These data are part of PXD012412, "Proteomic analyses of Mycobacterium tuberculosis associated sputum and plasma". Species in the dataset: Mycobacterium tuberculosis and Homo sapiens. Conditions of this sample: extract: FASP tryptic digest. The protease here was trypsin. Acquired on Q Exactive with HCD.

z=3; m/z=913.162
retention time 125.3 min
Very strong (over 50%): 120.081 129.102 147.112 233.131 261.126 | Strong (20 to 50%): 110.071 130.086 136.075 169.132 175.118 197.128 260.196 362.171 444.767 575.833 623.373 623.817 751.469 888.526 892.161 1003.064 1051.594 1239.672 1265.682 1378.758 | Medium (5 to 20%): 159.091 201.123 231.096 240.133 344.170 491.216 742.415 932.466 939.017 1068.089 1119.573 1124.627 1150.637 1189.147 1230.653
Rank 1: M[Oxidation]LTELEKALNSIIDVYHKYSLIK (prob. 99%)
Formula: C125H205N29O37S; Calculated mass: 2736.4772 Da; Intensity explained: 70%; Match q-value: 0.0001; Species: Homo sapiens; Observed mass: 2736.464 Da; Residues whose order the peaks leave open: M1-L2, L5-K7, L9-S11, Y19-L21
Ion assignments:
ion	m/z
a2	233.131
y1-H2O	129.102
b2	261.126
y1	147.112
y8	1051.594
immonium Y	136.075
immonium H	110.071
y10	1265.682
y7	888.526
y6	751.469
b2-CH4SO	197.128
y11	1378.758
y1-NH3	130.086
b3	362.171
y5	623.373
y2	260.196
y7 2+	444.767
b11 2+	623.817
y9 2+	575.833
b4	491.216
b8	932.466
internal TE	231.096
internal SI	201.123
y16 2+	939.017